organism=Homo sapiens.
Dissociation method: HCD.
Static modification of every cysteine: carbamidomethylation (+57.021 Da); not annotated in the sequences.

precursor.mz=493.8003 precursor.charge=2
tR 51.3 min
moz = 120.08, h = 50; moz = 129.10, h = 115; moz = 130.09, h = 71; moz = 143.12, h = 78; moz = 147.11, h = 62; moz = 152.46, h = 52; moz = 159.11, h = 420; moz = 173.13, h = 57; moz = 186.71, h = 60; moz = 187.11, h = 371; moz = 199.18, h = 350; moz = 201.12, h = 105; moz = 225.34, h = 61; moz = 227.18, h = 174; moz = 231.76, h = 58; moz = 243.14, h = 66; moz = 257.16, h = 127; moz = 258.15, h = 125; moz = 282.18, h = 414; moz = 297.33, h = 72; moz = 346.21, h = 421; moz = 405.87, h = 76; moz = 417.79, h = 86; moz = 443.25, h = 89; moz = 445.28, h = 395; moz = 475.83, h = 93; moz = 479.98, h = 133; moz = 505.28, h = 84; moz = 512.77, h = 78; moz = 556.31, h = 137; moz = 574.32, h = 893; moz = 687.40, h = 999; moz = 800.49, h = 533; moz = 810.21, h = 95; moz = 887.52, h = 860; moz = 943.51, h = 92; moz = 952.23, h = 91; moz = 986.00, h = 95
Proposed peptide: VSLIEVAQK [99%]
Modifications: none | Molecular formula: C44H79N11O14 | Precursor error: +5.3 ppm | Explained intensity: 83% | Species: Homo sapiens | Precursor neutral mass: 985.586 Da
Ion assignments: 129.10 (y1-H2O); 130.09 (y1-NH3); 147.11 (y1); 159.11 (a2); 173.13 (internal SL-CO); 187.11 (b2); 199.18 (internal LI-CO); 201.12 (internal SL); 227.18 (internal LI); 243.14 (internal IE); 257.16 (y2-H2O); 258.15 (y2-NH3); 282.18 (b3-H2O); 346.21 (y3); 443.25 (internal SLIE); 445.28 (y4); 556.31 (y5-H2O); 574.32 (y5); 687.40 (y6); 800.49 (y7); 887.52 (y8)